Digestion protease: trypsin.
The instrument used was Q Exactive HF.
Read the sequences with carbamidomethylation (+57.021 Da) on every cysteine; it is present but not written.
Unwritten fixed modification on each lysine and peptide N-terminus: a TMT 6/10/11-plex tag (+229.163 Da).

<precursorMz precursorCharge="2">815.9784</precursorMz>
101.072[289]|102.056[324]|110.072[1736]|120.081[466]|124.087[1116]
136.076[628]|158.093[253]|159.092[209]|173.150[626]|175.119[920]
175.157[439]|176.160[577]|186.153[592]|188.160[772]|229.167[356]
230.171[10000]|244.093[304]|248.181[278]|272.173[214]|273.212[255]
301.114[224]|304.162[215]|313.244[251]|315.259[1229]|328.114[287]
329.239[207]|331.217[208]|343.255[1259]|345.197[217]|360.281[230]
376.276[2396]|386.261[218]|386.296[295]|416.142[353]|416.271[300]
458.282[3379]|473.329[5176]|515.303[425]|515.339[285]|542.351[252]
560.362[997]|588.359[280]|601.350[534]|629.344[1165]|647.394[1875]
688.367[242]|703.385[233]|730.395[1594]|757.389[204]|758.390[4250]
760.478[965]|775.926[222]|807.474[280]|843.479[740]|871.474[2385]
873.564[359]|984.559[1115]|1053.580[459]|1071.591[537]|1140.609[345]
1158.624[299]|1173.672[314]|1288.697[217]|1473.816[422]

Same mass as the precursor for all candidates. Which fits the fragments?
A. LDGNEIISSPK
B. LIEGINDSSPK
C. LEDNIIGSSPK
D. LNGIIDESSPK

Answer: A

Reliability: near certain
Fragment assignments:
m/z 102.056: immonium E
m/z 230.171: intact tag
m/z 244.093: internal NE
m/z 301.114: internal GNE
m/z 315.259: a1
m/z 343.255: b1
m/z 376.276: y1
m/z 416.142: internal DGNE
m/z 458.282: b2
m/z 473.329: y2
m/z 515.303: b3
m/z 542.351: y3-18
m/z 560.362: y3
m/z 601.350: a4
m/z 629.344: b4
m/z 647.394: y4
m/z 730.395: a5
m/z 758.390: b5
m/z 760.478: y5
m/z 843.479: a6
m/z 871.474: b6
m/z 873.564: y6
m/z 984.559: b7
m/z 1053.580: b8-18
m/z 1071.591: b8
m/z 1140.609: b9-18
m/z 1158.624: b9
m/z 1173.672: y9
m/z 1288.697: y10